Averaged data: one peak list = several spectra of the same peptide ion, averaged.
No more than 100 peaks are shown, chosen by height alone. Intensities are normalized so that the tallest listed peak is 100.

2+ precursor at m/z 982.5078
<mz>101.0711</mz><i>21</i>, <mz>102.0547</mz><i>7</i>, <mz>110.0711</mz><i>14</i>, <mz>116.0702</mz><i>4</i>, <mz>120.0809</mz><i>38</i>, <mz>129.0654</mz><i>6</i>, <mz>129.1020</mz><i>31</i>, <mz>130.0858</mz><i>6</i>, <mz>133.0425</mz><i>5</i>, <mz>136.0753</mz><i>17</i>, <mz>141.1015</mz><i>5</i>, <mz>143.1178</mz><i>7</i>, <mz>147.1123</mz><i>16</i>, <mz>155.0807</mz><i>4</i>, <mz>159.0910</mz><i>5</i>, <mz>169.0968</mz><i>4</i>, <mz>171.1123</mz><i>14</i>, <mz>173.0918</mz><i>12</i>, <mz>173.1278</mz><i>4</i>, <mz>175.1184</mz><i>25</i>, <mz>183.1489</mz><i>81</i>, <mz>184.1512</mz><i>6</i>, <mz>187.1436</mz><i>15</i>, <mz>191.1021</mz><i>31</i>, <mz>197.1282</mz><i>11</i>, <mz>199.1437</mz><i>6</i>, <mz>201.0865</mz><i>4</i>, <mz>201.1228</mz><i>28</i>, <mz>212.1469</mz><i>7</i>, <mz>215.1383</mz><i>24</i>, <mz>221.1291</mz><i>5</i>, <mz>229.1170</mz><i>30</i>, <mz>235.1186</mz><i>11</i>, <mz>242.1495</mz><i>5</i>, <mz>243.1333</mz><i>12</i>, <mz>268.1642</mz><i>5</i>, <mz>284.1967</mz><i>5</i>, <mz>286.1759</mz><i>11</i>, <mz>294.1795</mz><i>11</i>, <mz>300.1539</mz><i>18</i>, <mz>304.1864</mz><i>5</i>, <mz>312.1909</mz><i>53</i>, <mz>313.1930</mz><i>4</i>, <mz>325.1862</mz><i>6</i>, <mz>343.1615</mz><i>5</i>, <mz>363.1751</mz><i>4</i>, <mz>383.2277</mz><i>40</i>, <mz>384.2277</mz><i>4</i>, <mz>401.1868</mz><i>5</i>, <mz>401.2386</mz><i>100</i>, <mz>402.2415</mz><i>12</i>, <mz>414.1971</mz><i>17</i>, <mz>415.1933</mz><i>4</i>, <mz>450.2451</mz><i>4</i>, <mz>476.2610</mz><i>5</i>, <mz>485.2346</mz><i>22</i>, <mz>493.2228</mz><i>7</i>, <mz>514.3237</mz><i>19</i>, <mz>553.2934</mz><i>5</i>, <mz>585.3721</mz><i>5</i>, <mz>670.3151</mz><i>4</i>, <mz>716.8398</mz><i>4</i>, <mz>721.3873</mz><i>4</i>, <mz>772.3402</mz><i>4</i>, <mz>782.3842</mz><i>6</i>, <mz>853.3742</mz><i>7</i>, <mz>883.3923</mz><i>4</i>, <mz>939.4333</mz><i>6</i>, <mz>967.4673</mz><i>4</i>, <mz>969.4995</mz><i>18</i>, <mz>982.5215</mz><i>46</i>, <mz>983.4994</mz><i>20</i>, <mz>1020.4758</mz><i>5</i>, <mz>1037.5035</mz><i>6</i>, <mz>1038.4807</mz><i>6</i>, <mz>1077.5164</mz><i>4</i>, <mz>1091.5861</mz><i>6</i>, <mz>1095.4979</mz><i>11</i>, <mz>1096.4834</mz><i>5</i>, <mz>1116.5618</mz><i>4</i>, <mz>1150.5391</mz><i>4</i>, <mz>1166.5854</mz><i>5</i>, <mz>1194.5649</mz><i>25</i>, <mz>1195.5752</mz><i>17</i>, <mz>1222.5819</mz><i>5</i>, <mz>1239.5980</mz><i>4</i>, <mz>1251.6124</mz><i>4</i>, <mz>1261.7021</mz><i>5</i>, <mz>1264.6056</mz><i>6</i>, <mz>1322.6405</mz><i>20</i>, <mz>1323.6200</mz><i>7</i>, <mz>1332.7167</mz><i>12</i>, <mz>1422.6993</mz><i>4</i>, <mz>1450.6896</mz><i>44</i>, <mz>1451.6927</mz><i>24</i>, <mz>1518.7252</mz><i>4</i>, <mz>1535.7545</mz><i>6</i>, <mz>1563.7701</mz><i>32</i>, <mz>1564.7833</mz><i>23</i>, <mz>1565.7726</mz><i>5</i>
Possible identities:
1) DLANALDTSHGVGAQLPLTA, 0.99
Molecular formula: C84H138N24O30
Theoretical neutral mass: 1963.0011 Da
Matched intensity: 57%
Stretches of unproven order: D1-L2, L6-H10, G13-A14, T19-A20
Ions assigned: Imm-Q 101.0711; Imm-H 110.0711; internal GA 129.0654; y2-H2O 173.0918; internal LT-CO 187.1436; y2 191.1021; internal LT-H2O 197.1282; a2 201.1228; internal LT 215.1383; b2 229.1170; internal QL 242.1495; y3-H2O 286.1759; internal PLT-H2O 294.1795; b3 300.1539; y3 304.1864; internal PLT 312.1909; internal PLT isotope 313.1930; y4-H2O 383.2277; y4-H2O isotope 384.2277; y4 401.2386; y4 isotope 402.2415; b4 414.1971; b4 isotope 415.1933; b5 485.2346; y5 514.3237; b15-H2O++ 716.8398; b16++ 782.3842; b10-H2O 1020.4758; b10 1038.4807; b11 1095.4979; b11 isotope 1096.4834; a12 1166.5854; b12 1194.5649; b12 isotope 1195.5752; b14 1322.6405; a15 1422.6993; b15 1450.6896; b15 isotope 1451.6927; b16 1563.7701; b16 isotope 1564.7833; b16 2nd isotope 1565.7726

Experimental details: Sample organism: Escherichia coli. The data were collected using HCD fragmentation.